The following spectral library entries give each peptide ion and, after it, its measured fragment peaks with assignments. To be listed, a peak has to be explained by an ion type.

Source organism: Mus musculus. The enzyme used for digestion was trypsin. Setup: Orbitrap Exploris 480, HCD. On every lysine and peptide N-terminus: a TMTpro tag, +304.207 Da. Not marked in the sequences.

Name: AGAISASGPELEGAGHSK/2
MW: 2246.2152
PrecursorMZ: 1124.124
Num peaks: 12
376.254 54 b1
451.324 54 y1
476.318 52 a3
504.314 77 b3
538.356 100 y2
617.398 58 b4
675.415 47 y3
732.438 27 y4
860.497 29 y6
862.499 41 b7
919.524 32 b8
1385.754 38 y11
How sure: 0.99

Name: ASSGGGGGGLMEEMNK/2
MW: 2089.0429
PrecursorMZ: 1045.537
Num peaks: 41
261.092 9 int. ME
305.216 79 tag ion
348.258 36 a1
376.254 98 b1
390.136 10 int. MEE
451.323 90 y1
463.287 56 b2
522.323 12 a3
532.308 11 b3-H2O
548.339 13 y2-NH3
550.319 28 b3
565.367 100 y2
607.340 31 b4
664.363 28 b5
696.408 71 y3
721.384 28 b6
778.407 27 b7
807.441 16 y4-H2O
825.452 55 y4
835.429 25 b8
892.451 58 b9
954.497 46 y5
977.542 30 a10
1005.534 67 b10
1036.530 18 parent-H2O(2+)
1037.028 25 parent-NH3(2+)
1085.535 39 y6
1136.574 44 b11
1198.622 10 y7
1238.628 10 y8-NH3
1255.642 21 y8
1265.620 63 b12
1312.664 26 y9
1394.664 52 b13
1426.713 19 y11
1483.736 32 y12
1525.707 19 b14
1540.761 17 y13
1627.780 14 y14
1639.753 28 b15
1714.821 20 y15
How sure: 0.99

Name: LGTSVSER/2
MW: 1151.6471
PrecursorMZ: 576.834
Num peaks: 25
157.109 4 y1-H2O
158.093 13 y1-NH3
175.120 100 y1
287.137 7 y2-NH3
304.163 7 y2
305.216 10 tag ion
374.169 20 y3-NH3
390.305 7 a1
391.196 10 y3
418.301 17 b1
473.239 7 y4-NH3
475.323 8 b2
490.265 14 y4
567.829 12 parent-H2O(2+)
635.408 6 a4
645.394 15 b4-H2O
663.404 40 b4
678.344 5 y6
718.340 4 y7-NH3
734.478 11 a5
735.367 34 y7
744.463 6 b5-H2O
762.474 17 b5
831.494 7 b6-H2O
849.505 13 b6
How sure: 0.99

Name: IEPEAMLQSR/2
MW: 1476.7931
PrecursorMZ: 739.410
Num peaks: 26
158.093 5 y1-NH3
175.120 20 y1
245.126 6 y2-NH3
262.153 4 y2
298.142 14 int. PEA
305.216 15 tag ion
373.186 7 y3-NH3
390.213 5 y3
390.306 18 a1
418.301 29 b1
429.183 11 int. PEAM
486.270 3 y4-NH3
503.296 5 y4
519.350 4 a2
542.267 5 int. PEAML
547.345 40 b2
634.338 8 y5
705.376 38 y6
773.442 14 b4
844.479 23 b5
914.445 8 y8-NH3
931.473 100 y8
975.520 20 b6
1042.506 6 y9-H2O
1060.517 31 y9
1088.601 8 b7
How sure: 0.99

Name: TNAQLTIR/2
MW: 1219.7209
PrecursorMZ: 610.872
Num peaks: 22
158.093 15 y1-NH3
175.120 100 y1
271.178 14 y2-NH3
288.205 14 y2
305.216 24 tag ion
314.148 12 int. NAQ
372.227 8 y3-NH3
389.253 11 y3
406.266 11 b1
502.338 9 y4
520.308 31 b2
591.346 33 b3
601.865 8 parent-H2O(2+)
630.397 8 y5
701.434 14 y6
719.405 49 b4
798.451 10 y7-NH3
815.478 17 y7
832.489 20 b5
915.529 18 b6-H2O
916.526 19 b6-H2O isotope
933.540 15 b6
How sure: 0.99